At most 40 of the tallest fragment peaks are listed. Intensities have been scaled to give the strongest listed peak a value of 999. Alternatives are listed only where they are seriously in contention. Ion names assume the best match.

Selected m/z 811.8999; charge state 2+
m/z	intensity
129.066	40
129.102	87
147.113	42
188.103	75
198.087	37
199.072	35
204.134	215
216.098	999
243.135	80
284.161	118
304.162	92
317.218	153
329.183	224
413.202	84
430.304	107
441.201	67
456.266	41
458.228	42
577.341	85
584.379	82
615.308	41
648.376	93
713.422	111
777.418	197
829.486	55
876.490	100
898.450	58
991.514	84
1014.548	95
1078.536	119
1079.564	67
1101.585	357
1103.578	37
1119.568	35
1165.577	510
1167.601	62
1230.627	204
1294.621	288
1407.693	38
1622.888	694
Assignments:
147.113,y1 +K
204.134,y2 +G
317.218,y3 +L
430.304,y4 +L
577.341,y5 +M(+15.99)
648.376,y6 +A
777.418,y7 +E
876.490,y8 +V
991.514,y9 +D
1078.536,y10 +S
1165.577,y11 +S
1294.621,y12 +E
1407.693,y13 +L
216.098,b2 +TN
329.183,b3 +L
458.228,b4 +E
129.102,y1-H2O
584.379,y6-CH4SO
713.422,y7-CH4SO
1014.548,y10-CH4SO
1101.585,y11-CH4SO
1230.627,y12-CH4SO
198.087,b2-H2O
199.072,b2-NH3
441.201,b4-NH3
188.103,a2
243.135,int LE
Rank 1: TNLESSDVEAM(+15.99)LLGK, very strong, 99%
Modifications: oxidation on M11
Monoisotopic mass: 1621.7869 Da
Error: -1.0 ppm
Explained intensity: 76%
Cleavages seen: 13 of 14
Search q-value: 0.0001
Protein: Uncharacterized protein LOC113495683 (LOC113495683, A0A7E5VPU8)
Location: 268-282
Neutral mass: 1621.785 Da
Residues the ladder does not order: T1-N2

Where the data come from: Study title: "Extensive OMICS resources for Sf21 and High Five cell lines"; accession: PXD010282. Species in the dataset: Spodoptera frugiperda and Trichoplusia ni. Sample details: strain: High Five; material: cells; extract: tryptic peptides, high pH reversed-phase prefractionated; method: MaxQuant Andromeda peak list, HCD FTMS. The protease used was trypsin. Processing: isotope clusters collapsed and converted to charge 1; other peaks left as measured.